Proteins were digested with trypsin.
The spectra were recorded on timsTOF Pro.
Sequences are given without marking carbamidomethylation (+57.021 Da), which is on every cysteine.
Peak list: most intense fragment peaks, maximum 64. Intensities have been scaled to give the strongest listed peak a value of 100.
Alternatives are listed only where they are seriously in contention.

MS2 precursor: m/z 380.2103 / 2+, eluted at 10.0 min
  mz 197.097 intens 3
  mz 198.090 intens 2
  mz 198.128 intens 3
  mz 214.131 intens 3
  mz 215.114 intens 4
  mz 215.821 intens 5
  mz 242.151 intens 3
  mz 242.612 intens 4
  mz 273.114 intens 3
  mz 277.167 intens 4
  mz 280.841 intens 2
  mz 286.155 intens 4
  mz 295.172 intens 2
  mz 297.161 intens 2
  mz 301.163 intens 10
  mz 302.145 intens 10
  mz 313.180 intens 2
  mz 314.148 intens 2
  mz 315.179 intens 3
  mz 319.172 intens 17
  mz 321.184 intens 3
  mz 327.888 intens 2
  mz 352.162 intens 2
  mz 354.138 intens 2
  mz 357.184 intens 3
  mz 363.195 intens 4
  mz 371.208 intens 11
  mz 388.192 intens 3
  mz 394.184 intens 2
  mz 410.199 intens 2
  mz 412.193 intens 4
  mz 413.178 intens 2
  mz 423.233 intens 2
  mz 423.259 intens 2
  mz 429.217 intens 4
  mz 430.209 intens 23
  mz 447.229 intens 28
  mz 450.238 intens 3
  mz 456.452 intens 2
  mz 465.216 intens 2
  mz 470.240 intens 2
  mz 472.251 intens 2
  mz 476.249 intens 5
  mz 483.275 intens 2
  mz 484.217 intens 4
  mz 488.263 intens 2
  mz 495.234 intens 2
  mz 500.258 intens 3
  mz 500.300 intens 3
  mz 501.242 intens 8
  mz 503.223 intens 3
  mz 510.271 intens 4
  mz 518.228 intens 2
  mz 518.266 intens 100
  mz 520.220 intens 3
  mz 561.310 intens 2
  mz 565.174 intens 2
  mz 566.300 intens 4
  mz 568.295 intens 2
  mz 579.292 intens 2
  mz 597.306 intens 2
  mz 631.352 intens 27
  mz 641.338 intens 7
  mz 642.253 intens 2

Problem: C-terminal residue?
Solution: R, that is, arginine.

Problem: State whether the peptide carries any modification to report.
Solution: Nope.

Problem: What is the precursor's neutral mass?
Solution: Neutral mass = 2 × (m/z − 1.00728) = 758.406 Da.

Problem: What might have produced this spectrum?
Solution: QLAQSGR
Probability correct: 0.99
Lower-ranked matches: none

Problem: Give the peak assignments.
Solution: y5 = 518.266, y4 = 447.229, y6 = 631.352, y4-NH3 = 430.209, y3 = 319.172, prec-H2O++ = 371.208, y3-NH3 = 302.145, y3-H2O = 301.163, y5-NH3 = 501.242, b5-H2O = 510.271, y2-NH3 = 215.114, y4-H2O = 429.217, y2-H2O = 214.131, b2 = 242.151, y5-H2O = 500.258, b4-H2O = 423.233, b3-H2O = 295.172

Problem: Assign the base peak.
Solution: The signal at m/z 518.266 corresponds to y5, namely the last 5 residues (AQSGR), charge 1+.

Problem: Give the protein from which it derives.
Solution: histidine kinase (CCNA_03675, A0A0H3CCT3), residues 218 to 224.

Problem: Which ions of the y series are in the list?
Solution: y3, y4, y5 and y6.